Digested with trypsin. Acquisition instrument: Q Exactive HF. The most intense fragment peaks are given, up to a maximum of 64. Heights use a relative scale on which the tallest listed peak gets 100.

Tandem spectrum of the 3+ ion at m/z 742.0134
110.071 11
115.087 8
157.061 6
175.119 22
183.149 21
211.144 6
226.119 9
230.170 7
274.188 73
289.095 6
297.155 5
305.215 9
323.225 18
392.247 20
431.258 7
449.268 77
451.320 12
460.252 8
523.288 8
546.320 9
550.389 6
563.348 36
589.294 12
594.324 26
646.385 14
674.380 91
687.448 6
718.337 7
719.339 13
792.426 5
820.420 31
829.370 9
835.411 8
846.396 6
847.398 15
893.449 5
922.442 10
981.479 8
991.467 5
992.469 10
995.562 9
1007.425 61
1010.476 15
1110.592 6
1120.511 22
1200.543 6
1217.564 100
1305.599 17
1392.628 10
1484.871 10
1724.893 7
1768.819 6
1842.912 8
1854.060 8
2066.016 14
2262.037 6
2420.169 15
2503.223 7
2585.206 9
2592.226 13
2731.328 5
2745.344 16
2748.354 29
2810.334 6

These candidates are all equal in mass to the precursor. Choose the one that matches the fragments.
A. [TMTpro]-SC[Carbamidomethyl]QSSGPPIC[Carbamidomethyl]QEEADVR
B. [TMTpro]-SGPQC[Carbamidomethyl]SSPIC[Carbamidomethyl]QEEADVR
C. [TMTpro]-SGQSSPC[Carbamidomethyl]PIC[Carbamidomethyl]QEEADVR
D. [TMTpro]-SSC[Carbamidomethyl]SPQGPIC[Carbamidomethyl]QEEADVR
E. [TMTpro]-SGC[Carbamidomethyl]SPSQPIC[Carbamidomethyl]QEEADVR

B - [TMTpro]-SGPQC[Carbamidomethyl]SSPIC[Carbamidomethyl]QEEADVR.

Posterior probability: 0.99
Annotated peaks:
175.119,y1
274.188,y2
305.215,whole tag
392.247,b1
431.258,b2-H2O
449.268,b2
460.252,y4
546.320,b3
589.294,y5
646.385,a4
674.380,b4
718.337,y6
829.370,y7-NH3
846.396,y7